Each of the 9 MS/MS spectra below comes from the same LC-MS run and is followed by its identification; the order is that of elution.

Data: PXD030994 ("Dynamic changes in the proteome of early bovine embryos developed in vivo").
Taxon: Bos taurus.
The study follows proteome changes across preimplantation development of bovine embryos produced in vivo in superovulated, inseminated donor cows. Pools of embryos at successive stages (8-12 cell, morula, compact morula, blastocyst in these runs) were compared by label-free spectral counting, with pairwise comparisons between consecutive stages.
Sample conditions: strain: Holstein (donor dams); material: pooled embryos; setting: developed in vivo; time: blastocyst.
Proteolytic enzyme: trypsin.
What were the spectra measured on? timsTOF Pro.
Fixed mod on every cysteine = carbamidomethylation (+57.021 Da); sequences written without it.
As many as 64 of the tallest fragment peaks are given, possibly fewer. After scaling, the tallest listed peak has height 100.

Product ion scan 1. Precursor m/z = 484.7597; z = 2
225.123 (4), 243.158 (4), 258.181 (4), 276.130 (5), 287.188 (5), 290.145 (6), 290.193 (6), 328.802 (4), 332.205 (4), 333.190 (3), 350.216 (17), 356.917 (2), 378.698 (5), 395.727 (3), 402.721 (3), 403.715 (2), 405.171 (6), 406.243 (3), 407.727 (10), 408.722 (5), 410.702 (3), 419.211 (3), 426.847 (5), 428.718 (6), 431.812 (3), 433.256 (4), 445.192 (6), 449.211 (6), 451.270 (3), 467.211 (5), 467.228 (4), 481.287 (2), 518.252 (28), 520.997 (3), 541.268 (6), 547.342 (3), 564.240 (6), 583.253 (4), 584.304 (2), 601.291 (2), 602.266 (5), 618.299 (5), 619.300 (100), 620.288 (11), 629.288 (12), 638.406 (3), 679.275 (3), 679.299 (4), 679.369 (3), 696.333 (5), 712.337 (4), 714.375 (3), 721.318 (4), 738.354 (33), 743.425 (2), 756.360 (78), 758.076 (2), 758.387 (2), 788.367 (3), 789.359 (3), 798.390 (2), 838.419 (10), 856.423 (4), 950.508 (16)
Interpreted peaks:
290.145  y2 +DR
405.171  y3 +D
518.252  y4 +L
619.300  y5 +T
756.360  y6 +H
350.216  b3 +LVH
451.270  b4 +T
679.369  b6 +LD
601.291  y5-18
738.354  y6-18
419.211  y7-18(2+)
332.205  b3-18
433.256  b4-18
445.192  int(TLDD)
Likeliest peptide: LVHTLDDR 99%
Residues the ladder does not order: L1-V2, D7-R8

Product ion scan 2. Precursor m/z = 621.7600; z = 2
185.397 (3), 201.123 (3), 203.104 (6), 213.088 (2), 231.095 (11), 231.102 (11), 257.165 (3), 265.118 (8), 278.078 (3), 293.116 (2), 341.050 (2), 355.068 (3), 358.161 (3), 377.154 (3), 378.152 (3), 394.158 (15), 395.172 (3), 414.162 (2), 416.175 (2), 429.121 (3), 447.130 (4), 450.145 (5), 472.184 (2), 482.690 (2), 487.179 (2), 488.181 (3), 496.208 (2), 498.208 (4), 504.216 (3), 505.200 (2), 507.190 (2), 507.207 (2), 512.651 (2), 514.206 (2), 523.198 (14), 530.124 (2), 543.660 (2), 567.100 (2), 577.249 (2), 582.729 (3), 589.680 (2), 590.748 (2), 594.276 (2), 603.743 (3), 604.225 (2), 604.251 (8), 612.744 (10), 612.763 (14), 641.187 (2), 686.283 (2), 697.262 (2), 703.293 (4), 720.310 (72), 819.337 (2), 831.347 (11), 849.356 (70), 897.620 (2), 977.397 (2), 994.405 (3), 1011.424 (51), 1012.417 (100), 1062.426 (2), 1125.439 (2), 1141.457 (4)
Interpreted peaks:
720.310  y6
849.356  y7 +E
1012.417  y8 +Y
1141.457  y9 +E
231.095  b2 +TE
394.158  b3 +Y
523.198  b4 +E
703.293  y6-17
831.347  y7-18
416.175  y7-18(2+)
994.405  y8-18
213.088  b2-18
604.251  b5-18
203.104  a2
612.744  precursor-18(2+)
447.130  int(DSED)
507.207  int(YEVD)
Likeliest peptide: TEYEVDSEDR 90%
Residues the ladder does not order: V5-R10

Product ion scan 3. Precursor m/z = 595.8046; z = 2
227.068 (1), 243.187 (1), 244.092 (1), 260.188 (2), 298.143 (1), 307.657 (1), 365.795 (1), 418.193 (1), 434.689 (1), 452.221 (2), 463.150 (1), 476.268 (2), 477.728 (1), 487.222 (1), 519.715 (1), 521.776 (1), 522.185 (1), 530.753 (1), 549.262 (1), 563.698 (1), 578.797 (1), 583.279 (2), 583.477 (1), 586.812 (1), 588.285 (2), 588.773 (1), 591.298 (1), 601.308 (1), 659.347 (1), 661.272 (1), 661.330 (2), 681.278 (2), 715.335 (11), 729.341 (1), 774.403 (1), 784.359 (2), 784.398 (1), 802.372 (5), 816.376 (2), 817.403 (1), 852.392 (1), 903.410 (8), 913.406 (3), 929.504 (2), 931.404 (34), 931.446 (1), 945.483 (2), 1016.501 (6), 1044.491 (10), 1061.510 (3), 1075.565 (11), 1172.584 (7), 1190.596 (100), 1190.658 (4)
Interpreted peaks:
591.298  y5
244.092  b2 +EN
487.222  b4 +RS
816.376  b7 +LSE
1044.491  b9 +EV
929.504  y8-18
227.068  b2-17
583.279  b5-17
1016.501  a9
1190.596  precursor
Likeliest peptide: ENRSLSEEVK 90%
Residues the ladder does not order: E1-N2, R3-S4, S6-E7, E8-V9

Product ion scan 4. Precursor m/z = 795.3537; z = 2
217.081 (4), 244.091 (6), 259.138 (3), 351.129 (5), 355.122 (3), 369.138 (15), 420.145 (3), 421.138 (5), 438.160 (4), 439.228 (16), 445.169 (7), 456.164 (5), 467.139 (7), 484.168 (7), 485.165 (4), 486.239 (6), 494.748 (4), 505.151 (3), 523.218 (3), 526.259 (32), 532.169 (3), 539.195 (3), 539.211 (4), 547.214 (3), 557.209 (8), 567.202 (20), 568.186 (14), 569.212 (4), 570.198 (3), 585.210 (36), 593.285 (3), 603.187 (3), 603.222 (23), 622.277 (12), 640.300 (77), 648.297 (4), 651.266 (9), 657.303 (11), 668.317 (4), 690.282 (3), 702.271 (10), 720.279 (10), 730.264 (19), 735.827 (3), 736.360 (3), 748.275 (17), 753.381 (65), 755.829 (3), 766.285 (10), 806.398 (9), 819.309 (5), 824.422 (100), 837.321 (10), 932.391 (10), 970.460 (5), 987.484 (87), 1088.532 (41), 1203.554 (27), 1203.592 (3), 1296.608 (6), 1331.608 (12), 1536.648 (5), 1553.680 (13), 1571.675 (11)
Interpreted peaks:
439.228  y3 +YTR
526.259  y4 +S
640.300  y5 +N
753.381  y6 +L
824.422  y7 +A
987.484  y8 +Y
1088.532  y9 +T
1203.554  y10 +D
1331.608  y11 +Q
603.222  b5
766.285  b6 +Y
837.321  b7 +A
259.138  y2-17
736.360  y6-17
970.460  y8-17
657.303  y11-18(2+)
369.138  b3-18
484.168  b4-18
585.210  b5-18
748.275  b6-18
819.309  b7-18
932.391  b8-18
217.081  int(DT)
244.091  int(QD)
Likeliest peptide: EEQDTYALNSYTR 99%
Residues the ladder does not order: Y11-R13

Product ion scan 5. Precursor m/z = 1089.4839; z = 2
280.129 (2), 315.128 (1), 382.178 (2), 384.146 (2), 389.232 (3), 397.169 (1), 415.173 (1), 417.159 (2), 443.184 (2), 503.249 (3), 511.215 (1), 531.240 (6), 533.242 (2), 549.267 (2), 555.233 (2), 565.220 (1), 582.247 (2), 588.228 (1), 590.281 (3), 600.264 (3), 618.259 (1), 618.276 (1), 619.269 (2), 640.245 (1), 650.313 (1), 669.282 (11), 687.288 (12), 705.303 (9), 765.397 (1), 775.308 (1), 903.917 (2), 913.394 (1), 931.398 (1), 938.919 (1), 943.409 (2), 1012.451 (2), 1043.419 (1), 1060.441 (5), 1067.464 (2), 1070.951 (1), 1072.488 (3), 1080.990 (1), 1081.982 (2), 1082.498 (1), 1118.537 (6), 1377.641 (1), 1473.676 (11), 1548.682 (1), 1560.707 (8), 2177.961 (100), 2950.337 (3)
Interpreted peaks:
549.267  y4
650.313  y5 +T
1118.537  y9
1473.676  y12 +PEE
1560.707  y13 +S
531.240  b6
618.276  b7 +S
705.303  b8 +S
931.398  b10 +PE
1060.441  b11 +E
600.264  b7-18
687.288  b8-18
913.394  b10-18
590.281  a7
2177.961  precursor
Likeliest peptide: GVESSASSPEEPEEITCLEK 90%
Residues the ladder does not order: G1-A6, P9-E10, P12-I15, C17-K20

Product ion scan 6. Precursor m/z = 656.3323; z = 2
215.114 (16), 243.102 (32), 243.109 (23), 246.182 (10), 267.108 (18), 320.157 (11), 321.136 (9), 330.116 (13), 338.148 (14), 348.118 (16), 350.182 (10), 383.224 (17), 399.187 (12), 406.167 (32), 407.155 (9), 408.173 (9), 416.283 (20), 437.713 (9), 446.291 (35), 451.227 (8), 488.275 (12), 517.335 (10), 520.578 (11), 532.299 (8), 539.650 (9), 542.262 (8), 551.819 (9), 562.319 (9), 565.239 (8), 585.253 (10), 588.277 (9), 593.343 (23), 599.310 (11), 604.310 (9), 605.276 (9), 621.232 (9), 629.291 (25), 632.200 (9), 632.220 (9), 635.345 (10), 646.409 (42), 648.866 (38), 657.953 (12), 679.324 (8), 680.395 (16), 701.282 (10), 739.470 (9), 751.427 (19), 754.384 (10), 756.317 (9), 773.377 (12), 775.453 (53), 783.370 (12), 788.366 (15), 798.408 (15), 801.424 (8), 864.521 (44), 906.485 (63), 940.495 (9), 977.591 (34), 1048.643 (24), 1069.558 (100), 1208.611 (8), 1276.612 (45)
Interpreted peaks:
246.182  y2 +VK
446.291  y4 +SL
646.409  y6 +SI
775.453  y7 +E
906.485  y8 +M
1069.558  y9 +Y
599.310  y10(2+) +Q
243.109  b2 +NQ
406.167  b3 +Y
215.114  a2
348.118  int(MES)
Likeliest peptide: NQYMESISLVK 99%
Residues the ladder does not order: S6-I7, S8-L9, V10-K11

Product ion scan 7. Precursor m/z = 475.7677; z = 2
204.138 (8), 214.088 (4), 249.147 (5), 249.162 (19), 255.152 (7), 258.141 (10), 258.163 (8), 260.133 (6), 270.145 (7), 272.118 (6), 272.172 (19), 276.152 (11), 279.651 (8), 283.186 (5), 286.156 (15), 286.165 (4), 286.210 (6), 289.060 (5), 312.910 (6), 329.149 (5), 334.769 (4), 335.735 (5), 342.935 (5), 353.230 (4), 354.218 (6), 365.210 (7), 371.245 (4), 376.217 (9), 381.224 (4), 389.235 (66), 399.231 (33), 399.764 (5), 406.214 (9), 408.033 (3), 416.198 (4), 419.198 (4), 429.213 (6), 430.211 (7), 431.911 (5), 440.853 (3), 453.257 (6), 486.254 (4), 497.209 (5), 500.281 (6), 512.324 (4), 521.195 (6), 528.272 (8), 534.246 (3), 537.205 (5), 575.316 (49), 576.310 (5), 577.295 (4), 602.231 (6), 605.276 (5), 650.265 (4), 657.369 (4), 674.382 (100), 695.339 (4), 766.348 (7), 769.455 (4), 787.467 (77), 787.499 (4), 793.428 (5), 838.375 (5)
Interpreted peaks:
276.152  y2 +EK
389.235  y3 +L
575.316  y4 +W
674.382  y5 +V
787.467  y6 +L
376.217  b3 +YLV
258.141  y2-18
279.651  y4-17(2+)
769.455  y6-18
657.369  b5-18
249.162  a2
Likeliest peptide: YLVWLEK 99%
Residues the ladder does not order: E6-K7

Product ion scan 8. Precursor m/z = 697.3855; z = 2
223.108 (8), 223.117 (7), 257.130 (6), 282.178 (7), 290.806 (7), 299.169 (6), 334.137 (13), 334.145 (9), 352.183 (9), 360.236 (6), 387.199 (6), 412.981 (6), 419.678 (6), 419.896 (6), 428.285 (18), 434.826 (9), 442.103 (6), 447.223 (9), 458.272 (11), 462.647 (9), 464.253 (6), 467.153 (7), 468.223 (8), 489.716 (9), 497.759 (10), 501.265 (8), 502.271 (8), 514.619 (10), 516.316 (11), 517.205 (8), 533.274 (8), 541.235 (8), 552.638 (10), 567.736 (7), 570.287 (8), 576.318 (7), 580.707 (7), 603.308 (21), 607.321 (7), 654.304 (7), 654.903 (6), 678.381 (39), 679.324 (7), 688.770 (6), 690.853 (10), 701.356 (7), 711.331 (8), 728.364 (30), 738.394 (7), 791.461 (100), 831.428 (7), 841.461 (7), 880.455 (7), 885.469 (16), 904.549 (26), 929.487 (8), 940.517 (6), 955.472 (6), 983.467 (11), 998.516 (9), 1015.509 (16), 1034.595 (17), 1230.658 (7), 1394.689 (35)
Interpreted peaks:
428.285  y4
678.381  y6 +YS
791.461  y7 +L
904.549  y8 +L
603.308  b6
282.178  int(PAI)
334.137  int(GFE)
447.223  int(GFEL)
Likeliest peptide: GVGFELLYSPAIK 90%
Residues the ladder does not order: G1-E5, Y8-S9, P10-K13

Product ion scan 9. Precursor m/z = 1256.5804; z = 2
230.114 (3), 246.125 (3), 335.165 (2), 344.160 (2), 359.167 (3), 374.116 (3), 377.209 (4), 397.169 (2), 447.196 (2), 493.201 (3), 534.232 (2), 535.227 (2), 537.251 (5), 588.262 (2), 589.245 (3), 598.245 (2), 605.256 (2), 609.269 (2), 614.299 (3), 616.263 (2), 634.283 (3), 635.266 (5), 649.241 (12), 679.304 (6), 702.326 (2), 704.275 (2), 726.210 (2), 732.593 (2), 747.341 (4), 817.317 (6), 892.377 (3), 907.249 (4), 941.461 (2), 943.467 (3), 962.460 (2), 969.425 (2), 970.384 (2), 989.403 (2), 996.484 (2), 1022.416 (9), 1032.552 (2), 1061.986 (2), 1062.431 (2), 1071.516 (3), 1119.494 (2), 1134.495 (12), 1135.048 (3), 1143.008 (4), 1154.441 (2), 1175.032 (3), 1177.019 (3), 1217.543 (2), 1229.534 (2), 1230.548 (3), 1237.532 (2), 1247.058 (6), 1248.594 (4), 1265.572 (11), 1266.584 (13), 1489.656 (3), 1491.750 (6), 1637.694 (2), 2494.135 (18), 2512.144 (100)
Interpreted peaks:
377.209  y3 +TEK
679.304  y6 +AAC
1265.572  y11
1491.750  y13 +LL
996.484  y18(2+)
374.116  b3 +EDE
634.283  b5 +FL
1134.495  b10
616.263  b5-18
1230.548  b11-17
2512.144  precursor
1266.584  y11+i
Likeliest peptide: EDEFLSDGQLLPDNFIAACTEK 90%
Residues the ladder does not order: E1-E3, S6-Q9, P12-I16, A17-C19, T20-K22